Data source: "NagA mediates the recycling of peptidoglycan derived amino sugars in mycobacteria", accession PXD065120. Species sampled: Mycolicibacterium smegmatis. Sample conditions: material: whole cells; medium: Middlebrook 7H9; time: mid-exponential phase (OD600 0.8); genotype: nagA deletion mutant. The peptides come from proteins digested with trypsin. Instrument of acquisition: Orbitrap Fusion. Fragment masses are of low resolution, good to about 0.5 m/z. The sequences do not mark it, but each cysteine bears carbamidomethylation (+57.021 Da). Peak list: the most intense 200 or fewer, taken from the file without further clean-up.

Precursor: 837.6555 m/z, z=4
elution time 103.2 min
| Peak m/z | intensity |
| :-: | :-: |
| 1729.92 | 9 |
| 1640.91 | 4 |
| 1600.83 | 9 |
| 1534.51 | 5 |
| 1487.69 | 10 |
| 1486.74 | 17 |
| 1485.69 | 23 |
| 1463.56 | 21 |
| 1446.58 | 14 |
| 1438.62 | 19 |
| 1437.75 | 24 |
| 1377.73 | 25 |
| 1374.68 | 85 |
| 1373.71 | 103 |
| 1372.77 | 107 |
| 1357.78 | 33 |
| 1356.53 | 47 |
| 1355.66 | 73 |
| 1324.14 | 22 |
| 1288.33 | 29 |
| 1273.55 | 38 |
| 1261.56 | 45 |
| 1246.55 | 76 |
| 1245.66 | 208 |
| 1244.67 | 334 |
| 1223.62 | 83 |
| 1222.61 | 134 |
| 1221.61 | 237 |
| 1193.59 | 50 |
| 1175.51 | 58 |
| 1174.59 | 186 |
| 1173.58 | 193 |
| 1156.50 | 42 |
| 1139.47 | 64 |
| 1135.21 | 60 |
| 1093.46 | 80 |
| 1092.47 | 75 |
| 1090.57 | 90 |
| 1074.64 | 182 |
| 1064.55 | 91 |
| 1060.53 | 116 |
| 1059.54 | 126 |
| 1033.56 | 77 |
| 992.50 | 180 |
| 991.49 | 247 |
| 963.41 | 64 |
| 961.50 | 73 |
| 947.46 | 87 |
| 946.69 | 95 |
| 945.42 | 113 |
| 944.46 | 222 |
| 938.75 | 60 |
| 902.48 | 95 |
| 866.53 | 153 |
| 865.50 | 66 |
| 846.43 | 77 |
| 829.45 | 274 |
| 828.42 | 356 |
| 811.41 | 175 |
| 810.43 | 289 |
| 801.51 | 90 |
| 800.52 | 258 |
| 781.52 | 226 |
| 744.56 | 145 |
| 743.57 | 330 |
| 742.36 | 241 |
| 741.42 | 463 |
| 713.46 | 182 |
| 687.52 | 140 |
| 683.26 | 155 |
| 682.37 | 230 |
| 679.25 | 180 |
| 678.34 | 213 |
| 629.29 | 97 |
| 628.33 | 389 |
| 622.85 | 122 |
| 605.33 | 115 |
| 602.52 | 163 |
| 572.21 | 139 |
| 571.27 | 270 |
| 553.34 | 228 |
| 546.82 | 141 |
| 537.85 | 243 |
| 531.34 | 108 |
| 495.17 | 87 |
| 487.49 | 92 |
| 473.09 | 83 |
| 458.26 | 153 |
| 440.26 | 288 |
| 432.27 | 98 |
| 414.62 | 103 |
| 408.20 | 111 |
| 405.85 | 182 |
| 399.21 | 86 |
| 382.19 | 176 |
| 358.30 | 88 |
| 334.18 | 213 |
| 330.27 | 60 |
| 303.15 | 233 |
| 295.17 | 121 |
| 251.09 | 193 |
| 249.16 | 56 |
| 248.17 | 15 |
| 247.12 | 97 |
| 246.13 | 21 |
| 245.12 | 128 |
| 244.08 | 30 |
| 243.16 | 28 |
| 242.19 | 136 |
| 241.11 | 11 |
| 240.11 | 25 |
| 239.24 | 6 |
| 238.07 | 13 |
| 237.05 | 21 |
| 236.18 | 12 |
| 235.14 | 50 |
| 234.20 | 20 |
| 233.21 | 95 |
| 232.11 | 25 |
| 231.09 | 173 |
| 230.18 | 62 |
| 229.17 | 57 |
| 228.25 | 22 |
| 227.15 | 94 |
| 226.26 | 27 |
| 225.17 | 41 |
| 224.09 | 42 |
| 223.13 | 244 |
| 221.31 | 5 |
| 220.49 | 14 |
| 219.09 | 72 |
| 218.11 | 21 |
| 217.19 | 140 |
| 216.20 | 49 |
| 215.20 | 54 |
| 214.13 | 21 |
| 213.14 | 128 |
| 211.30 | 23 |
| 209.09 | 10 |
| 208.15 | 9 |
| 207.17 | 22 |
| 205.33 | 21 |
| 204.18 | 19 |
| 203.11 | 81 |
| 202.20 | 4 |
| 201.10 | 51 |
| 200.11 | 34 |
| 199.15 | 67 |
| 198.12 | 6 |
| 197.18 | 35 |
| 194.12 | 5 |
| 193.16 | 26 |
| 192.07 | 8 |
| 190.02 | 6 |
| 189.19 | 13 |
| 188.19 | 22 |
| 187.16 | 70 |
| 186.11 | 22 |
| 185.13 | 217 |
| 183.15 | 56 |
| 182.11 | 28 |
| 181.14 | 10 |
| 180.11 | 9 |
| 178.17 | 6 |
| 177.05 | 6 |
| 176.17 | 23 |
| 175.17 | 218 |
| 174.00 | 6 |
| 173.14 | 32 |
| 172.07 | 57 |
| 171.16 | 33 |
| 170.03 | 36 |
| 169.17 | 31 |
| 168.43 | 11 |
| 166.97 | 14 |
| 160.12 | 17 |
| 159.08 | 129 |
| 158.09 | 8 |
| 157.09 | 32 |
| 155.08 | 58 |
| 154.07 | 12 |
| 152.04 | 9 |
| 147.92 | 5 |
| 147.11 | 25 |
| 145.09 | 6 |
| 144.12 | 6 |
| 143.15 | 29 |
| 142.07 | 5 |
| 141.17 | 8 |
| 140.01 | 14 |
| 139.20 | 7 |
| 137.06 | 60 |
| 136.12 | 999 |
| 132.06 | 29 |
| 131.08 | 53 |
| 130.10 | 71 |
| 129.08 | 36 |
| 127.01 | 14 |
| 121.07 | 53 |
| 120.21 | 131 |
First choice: RLEGDGISYTEFSYMLLQANDYVELHQR [99%]
Chemical formula: C148H223N39O48S; Monoisotopic mass: 3346.5928 Da; Bond coverage: 21 of 27; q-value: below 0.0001; Species: Mycolicibacterium smegmatis; Measured neutral mass: 3346.593 Da; Order not shown by the fragments: R1-E3, G4-D5, F12-Y14, M15-L16
Interpreted peaks:
120.21: imm. F
129.08: a1+
136.12: imm. Y
157.09: y1-H2O+
175.17: y1+
242.19: a2+
303.15: y2+
382.19: b3-NH3+
399.21: b3+
440.26: y3+
546.82: b10++
553.34: y4+
571.27: b5+
622.85: y10++
628.33: b6+
629.29: b6+ M+1
682.37: y5+
713.46: a7+
741.42: b7+
742.36: b7+ M+1
743.57: y12++
781.52: y6+
828.42: b8+
865.50: y14++
866.53: b15-H2O++
944.46: y7+
945.42: y7+ M+1
991.49: b9+
992.50: b9+ M+1
1059.54: y8+
1074.64: b10-H2O+
1092.47: b10+
1173.58: y9+
1221.61: b11+
1222.61: b11+ M+1
1244.67: y10+
1245.66: y10+ M+1
1355.66: y11-NH3+
1356.53: y11-NH3+ M+1
1372.77: y11+
1373.71: y11+ M+1
1485.69: y12+
1486.74: y12+ M+1
1729.92: y14+